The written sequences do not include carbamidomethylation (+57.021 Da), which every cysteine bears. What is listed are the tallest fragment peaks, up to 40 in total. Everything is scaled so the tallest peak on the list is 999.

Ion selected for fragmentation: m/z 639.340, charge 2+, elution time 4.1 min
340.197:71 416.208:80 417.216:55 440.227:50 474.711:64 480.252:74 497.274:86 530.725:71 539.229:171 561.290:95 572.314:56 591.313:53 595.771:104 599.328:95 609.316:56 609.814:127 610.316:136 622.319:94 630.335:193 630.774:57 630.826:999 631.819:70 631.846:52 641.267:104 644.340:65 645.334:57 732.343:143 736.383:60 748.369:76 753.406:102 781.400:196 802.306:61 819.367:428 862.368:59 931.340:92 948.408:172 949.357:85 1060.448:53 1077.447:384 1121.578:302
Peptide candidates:
- RPLYNHPAGPR (prob. 0.45)
Precursor neutral mass: 1276.665 Da
Assigned peaks:
| m/z | ion |
|---|---|
| 630.83 | p-NH3²⁺ |
| 1121.58 | y10 |
| 781.40 | b6 |
| 630.34 | p-H2O²⁺ |
| 753.41 | a6 |
| 561.29 | y10²⁺ |
| 497.27 | y5 |
| 748.37 | y7 |
| 480.25 | y5-NH3 |
| 644.34 | b5 |

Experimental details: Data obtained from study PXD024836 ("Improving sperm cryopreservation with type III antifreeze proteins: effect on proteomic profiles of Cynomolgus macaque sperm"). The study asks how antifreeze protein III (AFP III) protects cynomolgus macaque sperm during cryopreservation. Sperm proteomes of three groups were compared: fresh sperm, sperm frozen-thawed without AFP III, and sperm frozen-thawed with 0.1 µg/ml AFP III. The sample: organism: Macaca fascicularis; material: sperm. The peptides come from proteins digested with trypsin. These spectra were measured on timsTOF Pro.